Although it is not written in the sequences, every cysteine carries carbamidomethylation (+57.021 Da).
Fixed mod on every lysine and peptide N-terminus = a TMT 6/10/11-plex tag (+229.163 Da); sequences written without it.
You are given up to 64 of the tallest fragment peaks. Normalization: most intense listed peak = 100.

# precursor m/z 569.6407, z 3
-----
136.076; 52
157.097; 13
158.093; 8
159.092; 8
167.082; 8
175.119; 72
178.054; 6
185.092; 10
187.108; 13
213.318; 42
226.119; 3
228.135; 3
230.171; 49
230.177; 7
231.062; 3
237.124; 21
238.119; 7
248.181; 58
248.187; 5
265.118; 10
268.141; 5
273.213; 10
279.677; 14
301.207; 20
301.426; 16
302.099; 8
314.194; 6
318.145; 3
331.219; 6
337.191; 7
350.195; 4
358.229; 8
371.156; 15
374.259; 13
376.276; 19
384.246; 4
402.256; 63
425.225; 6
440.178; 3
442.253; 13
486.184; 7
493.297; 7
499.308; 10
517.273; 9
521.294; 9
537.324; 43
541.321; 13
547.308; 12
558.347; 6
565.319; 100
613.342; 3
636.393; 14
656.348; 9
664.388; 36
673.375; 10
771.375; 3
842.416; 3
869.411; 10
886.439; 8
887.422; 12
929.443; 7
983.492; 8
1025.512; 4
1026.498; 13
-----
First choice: RATYVPSADDVQR
Chance of being right: 70%
Other candidates: none of these (30%)
Measured neutral mass: 1705.900 Da
Fragment assignments:
  136.08 immonium Y
  158.09 y1-NH3
  175.12 y1
  230.17 tag ion
  517.27 y4
  869.41 y8-H2O
  887.42 y8

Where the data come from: Derived from Mus musculus. Recorded for this sample: run type: fraction series; material: hippocampus; time: 12 months of age; extract: RIPA-insoluble fraction (8 M urea, 2% SDS); tmt mix: wild type and N40K transgenic; fraction: 35. Protein digestion was performed with trypsin. Measured on Q Exactive HF (HCD).